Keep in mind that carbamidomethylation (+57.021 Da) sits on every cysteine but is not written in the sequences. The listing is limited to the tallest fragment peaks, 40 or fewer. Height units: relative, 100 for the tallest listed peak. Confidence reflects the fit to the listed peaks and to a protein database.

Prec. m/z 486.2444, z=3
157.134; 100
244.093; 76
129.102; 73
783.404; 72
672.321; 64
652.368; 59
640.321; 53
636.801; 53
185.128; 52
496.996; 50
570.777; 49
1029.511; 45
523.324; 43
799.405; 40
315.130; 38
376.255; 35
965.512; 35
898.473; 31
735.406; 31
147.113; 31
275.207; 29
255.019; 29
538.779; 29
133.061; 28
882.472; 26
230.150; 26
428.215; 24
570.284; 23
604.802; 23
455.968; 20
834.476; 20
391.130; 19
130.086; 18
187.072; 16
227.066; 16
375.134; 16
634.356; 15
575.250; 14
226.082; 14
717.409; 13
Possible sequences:
1. LADQM[Oxidation]VMEFTKK - 75%
2. LADQMVM[Oxidation]EFTKK - 25%
Positional isomers that this scan does not fully resolve.
Protein match: Cilia- and flagella-associated protein 45 (CFAP45, Q9UL16); Location: 335-346; Observed mass: 1455.711 Da
Interpreted peaks under the best match: [(147.11, "y1"), (275.21, "y2"), (376.26, "y3"), (523.32, "y4"), (652.37, "y5"), (783.40, "y6"), (882.47, "y7"), (1029.51, "y8"), (636.80, "y10++"), (672.32, "y11++"), (185.13, "b2"), (428.22, "b4"), (575.25, "b5"), (129.10, "y1-H2O"), (130.09, "y1-NH3"), (634.36, "y5-H2O"), (965.51, "y8-CH4SO"), (570.28, "y9-H2O++"), (570.78, "y9-NH3++"), (604.80, "y10-CH4SO++"), (640.32, "y11-CH4SO++"), (157.13, "a2"), (187.07, "int. AD"), (230.15, "int. TK"), (244.09, "int. DQ"), (315.13, "int. ADQ"), (391.13, "int. DQM[Oxidation]")]

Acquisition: Sample source (organism): Homo sapiens. Digestion protease: trypsin. Note that fragmentation was by HCD.